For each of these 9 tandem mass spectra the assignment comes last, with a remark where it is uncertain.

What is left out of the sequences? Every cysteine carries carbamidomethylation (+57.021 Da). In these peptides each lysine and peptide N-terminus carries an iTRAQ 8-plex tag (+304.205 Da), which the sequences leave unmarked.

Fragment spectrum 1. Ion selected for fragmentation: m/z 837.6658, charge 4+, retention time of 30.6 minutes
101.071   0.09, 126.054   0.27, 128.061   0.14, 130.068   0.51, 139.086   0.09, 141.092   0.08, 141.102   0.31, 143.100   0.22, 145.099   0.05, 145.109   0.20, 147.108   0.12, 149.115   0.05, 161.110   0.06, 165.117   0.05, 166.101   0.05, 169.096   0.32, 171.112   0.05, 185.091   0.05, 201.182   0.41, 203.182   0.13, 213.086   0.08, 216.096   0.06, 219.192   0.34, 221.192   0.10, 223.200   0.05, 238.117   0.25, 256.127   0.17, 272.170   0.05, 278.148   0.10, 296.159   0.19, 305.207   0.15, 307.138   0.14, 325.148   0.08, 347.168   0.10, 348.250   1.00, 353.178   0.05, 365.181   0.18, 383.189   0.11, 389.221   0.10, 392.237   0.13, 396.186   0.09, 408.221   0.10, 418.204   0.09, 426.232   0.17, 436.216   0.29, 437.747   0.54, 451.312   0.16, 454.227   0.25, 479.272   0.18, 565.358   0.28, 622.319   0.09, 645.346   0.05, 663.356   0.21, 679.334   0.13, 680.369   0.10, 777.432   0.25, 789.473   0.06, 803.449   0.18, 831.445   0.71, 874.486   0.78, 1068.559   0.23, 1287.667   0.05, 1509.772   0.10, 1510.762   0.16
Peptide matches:
1. SSPSPAPAS[+79.9663]PTTAAPPTSAPASSAPPDNK (good)
Modified residues: phosphorylation on S9
Precursor error: -6.0 ppm
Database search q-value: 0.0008
Interpreted peaks: 238.117 internal SPA-H2O; 256.127 internal SPA; 278.148 internal PPT-H2O; 296.159 internal PPT; 305.207 tag ion; 353.178 internal PSPA; 383.189 internal PPTS; 389.221 y4++; 392.237 b1; 437.747 y5++; 451.312 y1; 454.227 internal PPTSA; 479.272 b2; 565.358 y2; 645.346 b4-H2O; 663.356 b4; 777.432 y4; 803.449 a6; 831.445 b6; 874.486 y5; 1068.559 b9-H3PO4; 1287.667 y10; 1509.772 b14-H3PO4; 1510.762 b14-H3PO4 M+1

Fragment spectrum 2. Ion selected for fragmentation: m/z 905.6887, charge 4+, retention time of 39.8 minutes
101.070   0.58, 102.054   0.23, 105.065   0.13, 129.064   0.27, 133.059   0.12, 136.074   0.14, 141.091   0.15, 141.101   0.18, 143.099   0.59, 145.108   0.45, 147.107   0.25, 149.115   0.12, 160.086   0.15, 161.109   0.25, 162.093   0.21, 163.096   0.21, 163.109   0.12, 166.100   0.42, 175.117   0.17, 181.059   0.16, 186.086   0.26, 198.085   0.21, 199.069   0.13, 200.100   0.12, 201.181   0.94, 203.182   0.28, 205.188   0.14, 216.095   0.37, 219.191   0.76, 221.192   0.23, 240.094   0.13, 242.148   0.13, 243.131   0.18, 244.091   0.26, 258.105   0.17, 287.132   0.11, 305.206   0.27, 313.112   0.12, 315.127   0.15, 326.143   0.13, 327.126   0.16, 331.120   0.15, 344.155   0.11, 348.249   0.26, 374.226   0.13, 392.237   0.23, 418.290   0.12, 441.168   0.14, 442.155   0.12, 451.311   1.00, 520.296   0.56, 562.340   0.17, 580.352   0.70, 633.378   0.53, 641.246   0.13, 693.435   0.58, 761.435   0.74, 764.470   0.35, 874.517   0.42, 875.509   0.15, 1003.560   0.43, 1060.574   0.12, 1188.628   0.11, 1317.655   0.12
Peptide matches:
1. SQLQLEGQEQS[+79.9663]QDQAQSQDQSQALEK (speculative)
2. SQLQLEGQEQSQDQAQSQDQS[+79.9663]QALEK (speculative)
3. SQLQLEGQEQSQDQAQS[+79.9663]QDQSQALEK (speculative)
The fragments leave the site open.
Interpreted peaks (first sequence): 101.070 imm. Q; 102.054 imm. E; 287.132 internal AQS; 305.206 tag ion; 313.112 internal SQD-H2O; 315.127 internal EGQ; 331.120 internal SQD; 374.226 y4-NH3++; 392.237 b1; 451.311 y1; 520.296 b2; 562.340 y2-H2O; 580.352 y2; 633.378 b3; 693.435 y3; 761.435 b4; 764.470 y4; 874.517 b5; 875.509 y5-NH3; 1003.560 b6; 1060.574 b7; 1188.628 b8

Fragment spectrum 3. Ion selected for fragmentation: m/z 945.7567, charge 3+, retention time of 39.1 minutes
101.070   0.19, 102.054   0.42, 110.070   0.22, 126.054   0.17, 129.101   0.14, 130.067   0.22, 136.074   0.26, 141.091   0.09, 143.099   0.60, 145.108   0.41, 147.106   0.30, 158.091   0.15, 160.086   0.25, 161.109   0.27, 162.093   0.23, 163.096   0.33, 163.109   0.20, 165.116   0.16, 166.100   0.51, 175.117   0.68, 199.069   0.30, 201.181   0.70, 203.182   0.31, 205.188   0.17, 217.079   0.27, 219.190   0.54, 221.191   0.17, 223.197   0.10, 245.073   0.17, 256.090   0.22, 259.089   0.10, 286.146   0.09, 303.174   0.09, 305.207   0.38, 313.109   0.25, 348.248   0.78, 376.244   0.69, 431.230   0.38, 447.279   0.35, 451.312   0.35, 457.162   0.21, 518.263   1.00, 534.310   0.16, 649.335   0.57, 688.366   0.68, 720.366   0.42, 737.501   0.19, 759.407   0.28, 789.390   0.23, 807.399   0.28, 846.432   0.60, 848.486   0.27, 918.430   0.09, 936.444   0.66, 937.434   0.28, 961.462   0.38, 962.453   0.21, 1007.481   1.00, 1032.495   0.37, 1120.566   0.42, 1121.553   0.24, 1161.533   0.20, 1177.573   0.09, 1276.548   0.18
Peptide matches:
1. AASDASEALGS[+79.9663]GSADEADSAGISGAQR (tentative)
2. AASDASEALGSGS[+79.9663]ADEADSAGISGAQR (tentative)
The fragments leave the site open.
Interpreted peaks (first sequence): 101.070 imm. Q; 102.054 imm. E; 158.091 y1-NH3; 175.117 y1; 199.069 internal SE-H2O; 217.079 internal SE; 245.073 internal DE; 286.146 y2-NH3; 303.174 y2; 305.207 tag ion; 348.248 a1; 376.244 b1; 431.230 y4; 447.279 b2; 518.263 y5; 534.310 b3; 649.335 b4; 688.366 y7; 720.366 b5; 759.407 y8; 789.390 b6-H2O; 807.399 b6; 846.432 y9; 918.430 b7-H2O; 936.444 b7; 961.462 y10; 1007.481 b8; 1032.495 y11; 1120.566 b9; 1161.533 y12; 1177.573 b10; 1276.548 y13

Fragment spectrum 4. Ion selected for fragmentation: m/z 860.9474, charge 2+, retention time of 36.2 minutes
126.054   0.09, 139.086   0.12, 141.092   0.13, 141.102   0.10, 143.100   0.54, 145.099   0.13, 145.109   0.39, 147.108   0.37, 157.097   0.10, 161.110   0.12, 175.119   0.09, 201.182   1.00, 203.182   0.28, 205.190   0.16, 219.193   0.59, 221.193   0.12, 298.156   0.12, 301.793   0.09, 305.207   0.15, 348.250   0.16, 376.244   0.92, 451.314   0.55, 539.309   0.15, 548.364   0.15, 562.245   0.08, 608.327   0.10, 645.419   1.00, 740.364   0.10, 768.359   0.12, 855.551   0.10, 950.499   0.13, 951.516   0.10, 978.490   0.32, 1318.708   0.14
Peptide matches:
1. AYS[+79.9663]CPLPPK (firm)
Modified residues: phosphorylation on S3
Precursor error: -4.5 ppm
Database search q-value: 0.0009
Interpreted peaks: 305.207 tag ion; 348.250 a1; 376.244 b1; 451.314 y1; 539.309 b2; 548.364 y2; 608.327 b3-H3PO4; 645.419 y3; 768.359 b4-H3PO4; 855.551 y5; 978.490 b6-H3PO4

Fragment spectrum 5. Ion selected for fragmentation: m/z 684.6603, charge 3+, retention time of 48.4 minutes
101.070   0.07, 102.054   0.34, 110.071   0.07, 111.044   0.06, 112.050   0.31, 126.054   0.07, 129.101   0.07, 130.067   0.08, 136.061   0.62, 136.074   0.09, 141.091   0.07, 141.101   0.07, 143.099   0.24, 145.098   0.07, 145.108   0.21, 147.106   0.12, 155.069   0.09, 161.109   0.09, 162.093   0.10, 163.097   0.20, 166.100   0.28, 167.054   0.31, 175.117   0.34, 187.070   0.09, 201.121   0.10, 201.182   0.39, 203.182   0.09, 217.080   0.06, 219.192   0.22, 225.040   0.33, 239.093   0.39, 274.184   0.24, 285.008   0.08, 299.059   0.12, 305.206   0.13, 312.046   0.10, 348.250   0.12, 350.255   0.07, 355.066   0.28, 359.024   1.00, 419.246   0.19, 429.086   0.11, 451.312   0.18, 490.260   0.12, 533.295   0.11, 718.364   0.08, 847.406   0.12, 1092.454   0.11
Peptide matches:
1. NNEEDADLEDLSEVR (good)
Modified residues: only the fixed ones
Precursor error: -0.3 ppm
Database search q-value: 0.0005
Interpreted peaks: 102.054 imm. E; 175.117 y1; 274.184 y2; 419.246 b1; 490.260 y4; 533.295 b2; 718.364 y6; 847.406 y7; 1092.454 b7

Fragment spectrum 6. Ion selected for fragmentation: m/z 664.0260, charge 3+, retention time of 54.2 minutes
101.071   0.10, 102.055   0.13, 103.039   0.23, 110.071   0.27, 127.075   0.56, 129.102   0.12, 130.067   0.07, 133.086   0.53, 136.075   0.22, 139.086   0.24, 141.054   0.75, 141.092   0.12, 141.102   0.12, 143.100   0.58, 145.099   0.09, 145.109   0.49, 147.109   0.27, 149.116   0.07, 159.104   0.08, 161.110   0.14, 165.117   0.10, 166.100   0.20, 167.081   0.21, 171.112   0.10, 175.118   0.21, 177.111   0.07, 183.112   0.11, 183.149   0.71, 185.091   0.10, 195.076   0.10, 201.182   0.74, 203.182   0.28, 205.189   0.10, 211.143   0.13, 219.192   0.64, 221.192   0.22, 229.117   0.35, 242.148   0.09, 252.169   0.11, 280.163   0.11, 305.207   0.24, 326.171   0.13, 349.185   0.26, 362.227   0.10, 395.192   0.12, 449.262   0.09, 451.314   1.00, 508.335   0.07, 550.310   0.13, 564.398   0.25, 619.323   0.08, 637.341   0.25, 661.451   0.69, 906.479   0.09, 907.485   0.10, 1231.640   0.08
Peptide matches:
1. GSTSS[+79.9663]LSPLDPLK (tentative)
2. GSTSSLS[+79.9663]PLDPLK (tentative)
The fragments leave the site open.
Interpreted peaks (first sequence): 305.207 tag ion; 326.171 internal PLD; 362.227 b1; 449.262 b2; 451.314 y1; 550.310 b3; 564.398 y2; 619.323 b4-H2O; 637.341 b4; 661.451 y3; 906.479 b7-H3PO4; 907.485 b7-H3PO4 M+1; 1231.640 b10-H3PO4

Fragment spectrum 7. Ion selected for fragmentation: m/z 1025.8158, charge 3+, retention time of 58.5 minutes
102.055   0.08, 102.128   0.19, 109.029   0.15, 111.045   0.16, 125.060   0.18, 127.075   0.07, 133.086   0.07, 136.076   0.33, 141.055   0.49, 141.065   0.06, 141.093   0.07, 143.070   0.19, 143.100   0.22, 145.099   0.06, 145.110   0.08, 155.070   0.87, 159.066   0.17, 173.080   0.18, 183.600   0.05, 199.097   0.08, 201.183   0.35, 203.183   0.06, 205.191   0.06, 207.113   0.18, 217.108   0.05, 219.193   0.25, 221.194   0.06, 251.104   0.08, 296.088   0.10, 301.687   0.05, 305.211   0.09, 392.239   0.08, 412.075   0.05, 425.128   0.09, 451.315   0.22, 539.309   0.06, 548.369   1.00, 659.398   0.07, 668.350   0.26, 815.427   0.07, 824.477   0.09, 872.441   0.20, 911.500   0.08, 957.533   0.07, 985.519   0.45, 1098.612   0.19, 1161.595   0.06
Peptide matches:
1. SFEFGLIES[+79.9663]DEEFSYSFEPK (fair)
2. SFEFGLIESDEEFSY[+79.9663]SFEPK (speculative)
3. SFEFGLIESDEEFS[+79.9663]YSFEPK (speculative)
The fragments leave the site open.
Interpreted peaks (first sequence): 102.055 imm. E; 136.076 imm. Y; 305.211 tag ion; 392.239 b1; 412.075 internal ES[+79.9663]D; 451.315 y1; 539.309 b2; 548.369 y2; 659.398 y3-H2O; 668.350 b3; 815.427 b4; 824.477 y4; 872.441 b5; 911.500 y5; 957.533 a6; 985.519 b6; 1098.612 b7; 1161.595 y7

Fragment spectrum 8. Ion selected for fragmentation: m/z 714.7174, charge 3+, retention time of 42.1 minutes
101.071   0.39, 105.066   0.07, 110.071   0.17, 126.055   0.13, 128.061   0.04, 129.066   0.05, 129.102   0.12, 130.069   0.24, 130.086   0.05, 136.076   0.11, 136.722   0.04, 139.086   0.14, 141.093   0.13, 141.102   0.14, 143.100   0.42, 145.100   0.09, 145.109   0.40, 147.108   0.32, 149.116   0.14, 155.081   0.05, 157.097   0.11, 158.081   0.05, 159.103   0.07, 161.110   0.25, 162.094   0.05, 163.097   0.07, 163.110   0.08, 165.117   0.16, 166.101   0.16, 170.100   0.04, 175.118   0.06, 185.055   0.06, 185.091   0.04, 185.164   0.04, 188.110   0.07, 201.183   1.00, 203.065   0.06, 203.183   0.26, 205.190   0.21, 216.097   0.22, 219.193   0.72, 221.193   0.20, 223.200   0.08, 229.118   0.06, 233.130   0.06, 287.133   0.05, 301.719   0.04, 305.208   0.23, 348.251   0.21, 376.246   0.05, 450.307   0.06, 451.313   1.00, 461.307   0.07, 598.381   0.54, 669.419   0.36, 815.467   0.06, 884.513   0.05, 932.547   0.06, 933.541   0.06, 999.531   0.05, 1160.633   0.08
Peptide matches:
1. RTSTT[+79.9663]VLDSQAFK (tentative)
2. RTST[+79.9663]TVLDSQAFK (speculative)
3. RTS[+79.9663]TTVLDSQAFK (speculative)
4. RT[+79.9663]STTVLDSQAFK (speculative)
The fragments leave the site open.
Interpreted peaks (first sequence): 101.071 imm. Q; 287.133 internal SQA; 305.208 tag ion; 451.313 y1; 461.307 b1; 598.381 y2; 669.419 y3; 884.513 y5; 932.547 b6-H3PO4; 933.541 b6-H3PO4 M+1; 999.531 y6; 1160.633 b8-H3PO4

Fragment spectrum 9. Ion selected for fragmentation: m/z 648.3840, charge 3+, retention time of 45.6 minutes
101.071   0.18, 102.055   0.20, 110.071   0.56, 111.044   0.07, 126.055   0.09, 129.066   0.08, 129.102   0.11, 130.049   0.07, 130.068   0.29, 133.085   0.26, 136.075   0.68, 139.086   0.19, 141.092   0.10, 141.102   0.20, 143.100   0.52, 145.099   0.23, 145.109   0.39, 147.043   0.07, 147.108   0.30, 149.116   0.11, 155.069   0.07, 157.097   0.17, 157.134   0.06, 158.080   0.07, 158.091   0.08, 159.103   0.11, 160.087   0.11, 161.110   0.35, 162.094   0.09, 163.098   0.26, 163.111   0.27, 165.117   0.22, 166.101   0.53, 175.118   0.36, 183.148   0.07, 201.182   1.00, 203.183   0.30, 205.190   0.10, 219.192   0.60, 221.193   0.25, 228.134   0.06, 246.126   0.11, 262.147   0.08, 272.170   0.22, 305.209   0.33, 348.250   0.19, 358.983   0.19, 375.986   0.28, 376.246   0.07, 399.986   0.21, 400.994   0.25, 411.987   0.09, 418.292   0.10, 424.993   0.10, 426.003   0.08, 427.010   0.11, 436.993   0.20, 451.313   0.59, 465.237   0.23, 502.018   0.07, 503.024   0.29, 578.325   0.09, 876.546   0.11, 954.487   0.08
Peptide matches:
1. CLYAAAITAKPR (good)
Modified residues: only the fixed ones
Precursor error: +0.9 ppm
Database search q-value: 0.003
Interpreted peaks: 136.075 imm. Y; 158.091 y1-NH3; 175.118 y1; 272.170 y2; 305.209 tag ion; 465.237 b1; 578.325 b2; 876.546 y5; 954.487 b6

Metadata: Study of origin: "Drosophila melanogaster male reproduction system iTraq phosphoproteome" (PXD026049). The sample was taken from Drosophila melanogaster. Recorded for this sample: material: male reproductive system (testis, accessory gland, ejaculatory duct, ejaculatory bulb); extract: TiO2 phosphopeptide enrichment; mixed conditions: Wolbachia wMel-infected and uninfected males, 3 replicates each. Cleavage enzyme: trypsin. The instrument was Q Exactive HF, and the fragmentation method was HCD.